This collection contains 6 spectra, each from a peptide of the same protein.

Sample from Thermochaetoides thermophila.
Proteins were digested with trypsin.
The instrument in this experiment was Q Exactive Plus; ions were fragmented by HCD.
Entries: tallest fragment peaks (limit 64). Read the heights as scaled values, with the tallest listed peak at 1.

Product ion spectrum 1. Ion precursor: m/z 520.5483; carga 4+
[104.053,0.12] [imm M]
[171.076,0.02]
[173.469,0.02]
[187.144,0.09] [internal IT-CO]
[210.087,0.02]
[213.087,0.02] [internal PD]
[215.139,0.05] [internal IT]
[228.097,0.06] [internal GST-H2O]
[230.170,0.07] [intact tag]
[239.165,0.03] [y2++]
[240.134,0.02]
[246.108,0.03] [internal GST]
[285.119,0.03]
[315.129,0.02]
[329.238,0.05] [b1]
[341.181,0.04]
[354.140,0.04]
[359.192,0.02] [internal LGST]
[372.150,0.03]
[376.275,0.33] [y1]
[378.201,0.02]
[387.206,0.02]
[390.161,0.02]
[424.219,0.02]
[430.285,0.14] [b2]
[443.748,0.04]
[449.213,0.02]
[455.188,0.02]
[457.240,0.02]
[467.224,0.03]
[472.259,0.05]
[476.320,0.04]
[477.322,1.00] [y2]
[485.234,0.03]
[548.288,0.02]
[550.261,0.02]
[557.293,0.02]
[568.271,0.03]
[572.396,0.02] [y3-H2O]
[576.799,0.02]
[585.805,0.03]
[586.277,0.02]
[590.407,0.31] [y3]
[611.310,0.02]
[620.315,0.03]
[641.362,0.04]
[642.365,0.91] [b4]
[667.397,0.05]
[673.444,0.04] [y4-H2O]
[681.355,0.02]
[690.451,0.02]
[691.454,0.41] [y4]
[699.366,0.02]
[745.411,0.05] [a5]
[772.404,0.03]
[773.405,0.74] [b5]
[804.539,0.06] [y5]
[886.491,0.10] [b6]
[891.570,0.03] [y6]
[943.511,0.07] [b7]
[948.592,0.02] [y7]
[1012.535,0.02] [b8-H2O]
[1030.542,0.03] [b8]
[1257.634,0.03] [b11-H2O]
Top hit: [TMT6plex]-VTPDMLGSTGSITITK[TMT6plex]
Reliability: 99%

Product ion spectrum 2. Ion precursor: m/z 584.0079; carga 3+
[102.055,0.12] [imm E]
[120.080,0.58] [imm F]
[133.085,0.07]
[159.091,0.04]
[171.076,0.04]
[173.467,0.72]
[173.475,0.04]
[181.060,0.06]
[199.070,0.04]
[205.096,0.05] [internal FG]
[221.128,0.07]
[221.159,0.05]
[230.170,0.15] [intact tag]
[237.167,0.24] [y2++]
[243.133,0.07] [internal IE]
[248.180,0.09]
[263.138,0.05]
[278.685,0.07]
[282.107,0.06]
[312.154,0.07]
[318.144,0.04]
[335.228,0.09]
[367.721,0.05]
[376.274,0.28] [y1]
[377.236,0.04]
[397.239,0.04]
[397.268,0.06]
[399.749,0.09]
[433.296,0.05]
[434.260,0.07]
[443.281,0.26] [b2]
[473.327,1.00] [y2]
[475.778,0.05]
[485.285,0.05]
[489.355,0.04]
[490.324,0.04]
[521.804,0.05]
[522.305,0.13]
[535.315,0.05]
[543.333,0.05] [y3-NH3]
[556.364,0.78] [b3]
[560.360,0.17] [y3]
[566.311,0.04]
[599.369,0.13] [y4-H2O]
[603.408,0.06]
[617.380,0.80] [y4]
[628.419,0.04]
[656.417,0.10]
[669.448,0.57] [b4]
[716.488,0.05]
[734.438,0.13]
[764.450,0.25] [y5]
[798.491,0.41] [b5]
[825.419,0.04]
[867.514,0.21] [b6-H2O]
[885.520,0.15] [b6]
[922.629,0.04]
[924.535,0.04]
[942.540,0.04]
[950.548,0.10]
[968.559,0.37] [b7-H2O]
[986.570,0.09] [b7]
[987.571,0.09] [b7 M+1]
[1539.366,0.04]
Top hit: [TMT6plex]-NVLIESTFGSPK[TMT6plex]
Reliability: 99%

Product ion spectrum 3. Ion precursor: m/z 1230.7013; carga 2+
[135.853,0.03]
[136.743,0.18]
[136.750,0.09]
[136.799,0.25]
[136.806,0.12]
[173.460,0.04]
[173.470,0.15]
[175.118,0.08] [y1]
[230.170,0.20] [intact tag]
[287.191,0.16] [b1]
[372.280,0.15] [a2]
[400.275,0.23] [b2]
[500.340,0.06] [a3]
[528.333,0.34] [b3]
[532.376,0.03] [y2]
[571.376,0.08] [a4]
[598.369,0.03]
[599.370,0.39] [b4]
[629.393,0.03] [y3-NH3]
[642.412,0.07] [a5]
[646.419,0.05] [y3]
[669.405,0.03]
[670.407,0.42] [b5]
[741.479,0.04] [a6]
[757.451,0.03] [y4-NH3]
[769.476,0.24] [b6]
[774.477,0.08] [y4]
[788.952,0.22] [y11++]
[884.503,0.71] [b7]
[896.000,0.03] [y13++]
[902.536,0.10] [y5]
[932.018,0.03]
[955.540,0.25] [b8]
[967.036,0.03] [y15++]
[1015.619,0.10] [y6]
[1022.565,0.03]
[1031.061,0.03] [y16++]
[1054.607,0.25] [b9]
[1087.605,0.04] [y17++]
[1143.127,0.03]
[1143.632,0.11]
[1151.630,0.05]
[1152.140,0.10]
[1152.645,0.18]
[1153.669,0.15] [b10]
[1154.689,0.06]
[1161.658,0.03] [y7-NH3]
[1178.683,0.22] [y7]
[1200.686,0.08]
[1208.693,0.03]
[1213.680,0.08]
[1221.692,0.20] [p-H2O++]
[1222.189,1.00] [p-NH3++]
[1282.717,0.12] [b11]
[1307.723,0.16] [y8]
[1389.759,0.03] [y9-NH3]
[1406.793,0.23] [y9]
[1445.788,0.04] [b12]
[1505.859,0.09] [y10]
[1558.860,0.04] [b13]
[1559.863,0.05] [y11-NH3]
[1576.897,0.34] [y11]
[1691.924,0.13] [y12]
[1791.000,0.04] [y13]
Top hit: [TMT6plex]-GIQAAVDAVVEYLQQNK[TMT6plex]R
Reliability: 99%

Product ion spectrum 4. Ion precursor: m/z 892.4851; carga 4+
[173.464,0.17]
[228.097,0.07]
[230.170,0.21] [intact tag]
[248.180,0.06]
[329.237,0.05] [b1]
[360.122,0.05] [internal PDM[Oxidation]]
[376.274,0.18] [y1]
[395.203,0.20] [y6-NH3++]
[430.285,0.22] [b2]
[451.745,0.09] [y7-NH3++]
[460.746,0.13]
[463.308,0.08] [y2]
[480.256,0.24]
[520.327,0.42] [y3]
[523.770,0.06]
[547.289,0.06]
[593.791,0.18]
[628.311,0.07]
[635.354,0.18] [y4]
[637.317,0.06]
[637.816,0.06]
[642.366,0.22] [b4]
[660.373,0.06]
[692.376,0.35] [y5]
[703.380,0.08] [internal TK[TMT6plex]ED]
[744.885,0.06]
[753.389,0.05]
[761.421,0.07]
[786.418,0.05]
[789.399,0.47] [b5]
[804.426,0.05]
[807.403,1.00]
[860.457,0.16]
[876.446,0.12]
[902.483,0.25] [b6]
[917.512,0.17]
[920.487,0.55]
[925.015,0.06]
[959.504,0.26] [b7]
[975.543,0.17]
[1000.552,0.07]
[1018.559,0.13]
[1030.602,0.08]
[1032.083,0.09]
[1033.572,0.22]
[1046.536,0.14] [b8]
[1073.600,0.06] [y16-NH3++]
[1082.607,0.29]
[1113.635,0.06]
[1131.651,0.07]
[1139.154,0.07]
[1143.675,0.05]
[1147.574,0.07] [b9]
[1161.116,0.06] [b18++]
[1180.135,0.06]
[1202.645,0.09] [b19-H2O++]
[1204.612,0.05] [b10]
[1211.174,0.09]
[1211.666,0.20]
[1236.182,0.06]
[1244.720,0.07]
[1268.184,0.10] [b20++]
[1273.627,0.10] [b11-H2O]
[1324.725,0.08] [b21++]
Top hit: [TMT6plex]-VTPDM[Oxidation]LGSTGSITITK[TMT6plex]EDTIILNGDGSK[TMT6plex]
Reliability: 90%

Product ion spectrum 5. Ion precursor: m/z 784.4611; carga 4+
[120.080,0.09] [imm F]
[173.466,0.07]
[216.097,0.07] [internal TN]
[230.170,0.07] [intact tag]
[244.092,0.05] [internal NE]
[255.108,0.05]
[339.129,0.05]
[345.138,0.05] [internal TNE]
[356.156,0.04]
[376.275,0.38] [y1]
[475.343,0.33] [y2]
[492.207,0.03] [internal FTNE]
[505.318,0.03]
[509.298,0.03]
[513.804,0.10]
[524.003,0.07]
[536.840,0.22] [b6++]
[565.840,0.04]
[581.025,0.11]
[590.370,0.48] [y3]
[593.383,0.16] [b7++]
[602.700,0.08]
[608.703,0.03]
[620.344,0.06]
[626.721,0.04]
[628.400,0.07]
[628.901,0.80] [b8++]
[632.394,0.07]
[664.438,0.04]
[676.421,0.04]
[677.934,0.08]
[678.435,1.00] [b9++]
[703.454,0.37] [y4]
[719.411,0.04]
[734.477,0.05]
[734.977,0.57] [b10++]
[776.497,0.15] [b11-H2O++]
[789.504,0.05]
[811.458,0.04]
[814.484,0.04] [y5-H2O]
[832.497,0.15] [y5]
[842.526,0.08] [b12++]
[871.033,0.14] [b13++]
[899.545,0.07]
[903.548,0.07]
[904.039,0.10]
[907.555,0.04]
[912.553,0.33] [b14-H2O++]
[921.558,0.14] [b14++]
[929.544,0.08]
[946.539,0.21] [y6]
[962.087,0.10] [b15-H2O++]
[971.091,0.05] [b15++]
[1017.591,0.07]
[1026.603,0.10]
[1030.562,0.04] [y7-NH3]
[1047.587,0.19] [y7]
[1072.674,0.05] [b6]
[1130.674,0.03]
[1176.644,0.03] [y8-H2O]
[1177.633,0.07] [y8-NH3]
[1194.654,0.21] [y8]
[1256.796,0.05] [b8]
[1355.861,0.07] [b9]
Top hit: [TMT6plex]-K[TMT6plex]SILGDIAVLTNGTVFTNELDVK[TMT6plex]
Reliability: 99%

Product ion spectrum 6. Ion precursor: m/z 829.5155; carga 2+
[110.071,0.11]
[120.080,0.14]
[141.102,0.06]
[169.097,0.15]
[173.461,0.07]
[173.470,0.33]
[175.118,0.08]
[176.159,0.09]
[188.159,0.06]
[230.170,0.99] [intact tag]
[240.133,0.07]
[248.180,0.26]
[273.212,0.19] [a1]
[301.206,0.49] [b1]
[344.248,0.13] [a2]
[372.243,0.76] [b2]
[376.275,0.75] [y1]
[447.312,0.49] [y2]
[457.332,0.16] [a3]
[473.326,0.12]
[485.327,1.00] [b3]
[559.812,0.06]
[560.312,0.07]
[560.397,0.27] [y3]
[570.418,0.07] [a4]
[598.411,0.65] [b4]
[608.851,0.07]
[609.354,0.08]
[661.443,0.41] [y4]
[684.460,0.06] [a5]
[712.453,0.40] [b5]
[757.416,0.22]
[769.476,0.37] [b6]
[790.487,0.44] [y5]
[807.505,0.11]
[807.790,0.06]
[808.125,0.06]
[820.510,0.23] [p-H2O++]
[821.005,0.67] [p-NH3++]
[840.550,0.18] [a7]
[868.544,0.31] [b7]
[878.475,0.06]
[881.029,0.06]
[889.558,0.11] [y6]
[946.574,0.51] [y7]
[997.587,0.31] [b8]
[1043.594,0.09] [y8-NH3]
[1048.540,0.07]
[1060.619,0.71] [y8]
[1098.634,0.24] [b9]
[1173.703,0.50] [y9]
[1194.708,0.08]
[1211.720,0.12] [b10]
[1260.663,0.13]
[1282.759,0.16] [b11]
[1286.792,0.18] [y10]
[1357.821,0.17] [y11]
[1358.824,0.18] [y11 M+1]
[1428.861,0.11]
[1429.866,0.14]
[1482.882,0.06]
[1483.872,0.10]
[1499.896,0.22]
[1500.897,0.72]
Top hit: [TMT6plex]-AALLNGVETLAK[TMT6plex]
Reliability: 99%

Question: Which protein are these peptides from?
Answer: Mitochondrial heat shock protein 60-like protein (CTHT_0006080, G0RYB3, Chaetomium thermophilum).

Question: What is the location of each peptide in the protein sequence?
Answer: AALLNGVETLAK (40-51), NVLIESTFGSPK (63-74), GIQAAVDAVVEYLQQNKR (145-162), KSILGDIAVLTNGTVFTNELDVK (312-334), VTPDMLGSTGSITITK (338-353), VTPDMLGSTGSITITKEDTIILNGDGSK (338-365).

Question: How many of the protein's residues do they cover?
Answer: In residues: 93 of 575, or 16%.